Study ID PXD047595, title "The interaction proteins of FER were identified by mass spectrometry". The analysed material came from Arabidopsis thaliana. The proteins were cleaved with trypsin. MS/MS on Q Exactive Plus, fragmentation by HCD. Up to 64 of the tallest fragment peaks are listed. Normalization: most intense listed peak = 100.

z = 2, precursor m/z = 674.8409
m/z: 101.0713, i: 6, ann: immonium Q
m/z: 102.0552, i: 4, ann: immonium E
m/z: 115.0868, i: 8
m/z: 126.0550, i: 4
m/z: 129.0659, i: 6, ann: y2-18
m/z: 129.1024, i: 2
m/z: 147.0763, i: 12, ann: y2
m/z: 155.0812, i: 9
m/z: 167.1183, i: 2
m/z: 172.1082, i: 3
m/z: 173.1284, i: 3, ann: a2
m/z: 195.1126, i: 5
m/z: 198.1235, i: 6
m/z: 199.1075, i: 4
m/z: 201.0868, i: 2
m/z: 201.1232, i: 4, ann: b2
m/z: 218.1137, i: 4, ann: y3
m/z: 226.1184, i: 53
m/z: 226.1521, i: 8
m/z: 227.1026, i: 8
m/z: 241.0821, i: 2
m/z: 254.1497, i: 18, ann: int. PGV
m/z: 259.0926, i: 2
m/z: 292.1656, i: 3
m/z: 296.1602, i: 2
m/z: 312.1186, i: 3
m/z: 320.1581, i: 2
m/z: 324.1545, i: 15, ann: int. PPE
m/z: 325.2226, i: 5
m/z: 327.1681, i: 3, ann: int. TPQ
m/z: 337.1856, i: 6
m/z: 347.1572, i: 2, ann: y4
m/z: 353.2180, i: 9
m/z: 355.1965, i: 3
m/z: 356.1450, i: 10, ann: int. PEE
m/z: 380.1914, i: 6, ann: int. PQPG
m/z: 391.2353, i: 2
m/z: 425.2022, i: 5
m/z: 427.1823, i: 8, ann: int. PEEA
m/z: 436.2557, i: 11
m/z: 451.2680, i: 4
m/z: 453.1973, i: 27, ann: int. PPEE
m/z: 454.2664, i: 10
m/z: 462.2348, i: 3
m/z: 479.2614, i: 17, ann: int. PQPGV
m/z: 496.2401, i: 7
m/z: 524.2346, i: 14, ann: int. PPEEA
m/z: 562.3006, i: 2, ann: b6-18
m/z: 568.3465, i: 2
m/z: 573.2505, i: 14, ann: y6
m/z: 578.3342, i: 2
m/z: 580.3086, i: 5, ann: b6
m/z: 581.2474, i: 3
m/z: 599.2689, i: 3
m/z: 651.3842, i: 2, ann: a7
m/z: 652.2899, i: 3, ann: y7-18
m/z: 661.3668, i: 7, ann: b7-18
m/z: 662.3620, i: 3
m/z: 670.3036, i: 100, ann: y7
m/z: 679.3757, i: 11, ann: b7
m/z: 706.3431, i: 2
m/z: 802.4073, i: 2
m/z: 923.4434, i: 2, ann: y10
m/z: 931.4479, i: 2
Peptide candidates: {"VTPQPGVPPEEAGA": "99%"}
Formula: C59H93N15O21
Monoisotopic mass: 1347.6670 Da
Specificity: one end was not made by the enzyme
Order not shown by the fragments: V1-T2, P3-Q4, P5-G6, P9-E10, G13-A14